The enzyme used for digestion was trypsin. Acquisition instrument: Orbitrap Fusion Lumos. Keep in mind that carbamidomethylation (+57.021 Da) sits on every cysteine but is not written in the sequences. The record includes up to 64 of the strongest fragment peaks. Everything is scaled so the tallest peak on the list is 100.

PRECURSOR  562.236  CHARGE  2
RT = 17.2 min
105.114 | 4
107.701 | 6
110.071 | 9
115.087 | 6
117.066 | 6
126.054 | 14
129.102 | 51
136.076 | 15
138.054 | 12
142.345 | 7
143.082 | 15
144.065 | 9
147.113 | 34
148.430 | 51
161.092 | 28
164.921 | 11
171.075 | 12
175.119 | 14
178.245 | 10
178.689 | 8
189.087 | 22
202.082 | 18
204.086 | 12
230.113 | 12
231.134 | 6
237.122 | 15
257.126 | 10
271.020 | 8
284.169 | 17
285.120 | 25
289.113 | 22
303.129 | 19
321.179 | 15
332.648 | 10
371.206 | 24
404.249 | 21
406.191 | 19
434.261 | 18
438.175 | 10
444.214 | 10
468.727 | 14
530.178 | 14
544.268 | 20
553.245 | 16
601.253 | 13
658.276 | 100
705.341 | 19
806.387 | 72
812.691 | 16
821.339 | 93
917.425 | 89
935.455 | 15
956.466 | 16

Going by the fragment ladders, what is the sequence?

Neutral mass 1122.457 Da (precursor m/z 562.236, 2+).

y series (read from the C-terminus; start 19.018, water plus a proton):
y1 147.113: +128.095 = K
y2 284.169: +137.056 = H
y3 371.206: +87.037 = S
y5 601.253: +230.047 = possibly D + D
y6 658.276: +57.023 = G
y7 821.339: +163.063 = Y
MH+ - last y ion: 302.13 = a gap, left open

The b series goes from the N-terminus, and its starting value is a proton (1.007):
b ion 202.082: +201.075 = a mass that would fit N + S
b ion 303.129: +101.047 = T

Partial sequence: {201.075}TYG{230.047}SHK.

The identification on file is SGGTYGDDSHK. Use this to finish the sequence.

Gap 201.075 -> SGG (201.075)
Gap 230.047 -> DD (230.054)
Peptide mass: 1122.458 Da (calculated).

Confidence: very high, 99%
Fragment annotation: 110.07 (imm. H); 117.07 (a2); 129.10 (y1-H2O); 136.08 (imm. Y); 147.11 (y1); 202.08 (b3); 284.17 (y2); 285.12 (b4-H2O); 303.13 (b4); 371.21 (y3); 601.25 (y5); 658.28 (y6); 821.34 (y7)